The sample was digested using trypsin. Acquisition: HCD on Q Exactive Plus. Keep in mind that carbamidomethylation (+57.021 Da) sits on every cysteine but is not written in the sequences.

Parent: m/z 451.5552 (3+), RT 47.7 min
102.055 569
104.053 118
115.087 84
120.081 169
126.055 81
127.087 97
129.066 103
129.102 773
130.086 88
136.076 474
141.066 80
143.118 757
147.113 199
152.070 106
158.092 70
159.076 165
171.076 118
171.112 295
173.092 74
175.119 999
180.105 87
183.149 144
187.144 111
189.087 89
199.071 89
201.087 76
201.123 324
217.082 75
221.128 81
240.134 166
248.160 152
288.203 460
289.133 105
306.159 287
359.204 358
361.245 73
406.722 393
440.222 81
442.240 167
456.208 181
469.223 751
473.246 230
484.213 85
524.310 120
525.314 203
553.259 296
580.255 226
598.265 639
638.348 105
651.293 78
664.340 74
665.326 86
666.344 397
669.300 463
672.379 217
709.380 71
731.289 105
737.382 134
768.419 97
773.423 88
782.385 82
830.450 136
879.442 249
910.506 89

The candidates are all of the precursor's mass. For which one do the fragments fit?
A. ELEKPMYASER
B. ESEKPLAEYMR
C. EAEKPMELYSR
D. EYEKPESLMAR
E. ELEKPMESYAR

Which one? B, ESEKPLAEYMR.

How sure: near certain, 99%
Fragment ions:
102.055 → a1
104.053 → imm(M)
136.076 → imm(Y)
158.092 → y1-17
173.092 → AE-28 internal
175.119 → y1
189.087 → a2
199.071 → b2-18
201.087 → AE internal
217.082 → b2
289.133 → y2-17
306.159 → y2
440.222 → y7^2
456.208 → b4-18
469.223 → y3
553.259 → b5-18
580.255 → y4-18
598.265 → y4
651.293 → y5-18
666.344 → b6-18
669.300 → y5
737.382 → b7-18
782.385 → y6
879.442 → y7